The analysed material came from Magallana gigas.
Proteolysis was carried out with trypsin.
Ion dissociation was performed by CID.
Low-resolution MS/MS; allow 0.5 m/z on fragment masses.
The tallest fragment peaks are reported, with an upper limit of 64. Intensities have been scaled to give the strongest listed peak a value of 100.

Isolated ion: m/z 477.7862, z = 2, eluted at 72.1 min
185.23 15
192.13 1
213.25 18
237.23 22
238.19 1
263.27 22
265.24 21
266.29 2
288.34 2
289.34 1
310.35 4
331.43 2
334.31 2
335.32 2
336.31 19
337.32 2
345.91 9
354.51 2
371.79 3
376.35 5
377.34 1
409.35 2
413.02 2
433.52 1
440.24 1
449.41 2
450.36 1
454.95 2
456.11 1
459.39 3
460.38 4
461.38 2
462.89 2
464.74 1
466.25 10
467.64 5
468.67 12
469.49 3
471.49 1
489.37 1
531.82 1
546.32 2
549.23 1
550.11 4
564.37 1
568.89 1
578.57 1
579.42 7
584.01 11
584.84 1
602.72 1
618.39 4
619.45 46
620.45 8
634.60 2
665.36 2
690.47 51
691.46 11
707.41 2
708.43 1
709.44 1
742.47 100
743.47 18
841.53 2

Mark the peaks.
| m/z | ion |
|---|---|
| 409.35 | y3 |
| 466.25 | y4 |
| 579.42 | y5 |
| 742.47 | y6 |
| 371.79 | y6^2+ |
| 213.25 | b2 |
| 376.35 | b3 |
| 185.23 | a2 |
| 468.67 | prec-18^2+ |
| 377.34 | b3 isotope |
| 743.47 | y6 isotope |

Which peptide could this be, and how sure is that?
LVYIGYVK
P(correct): 99%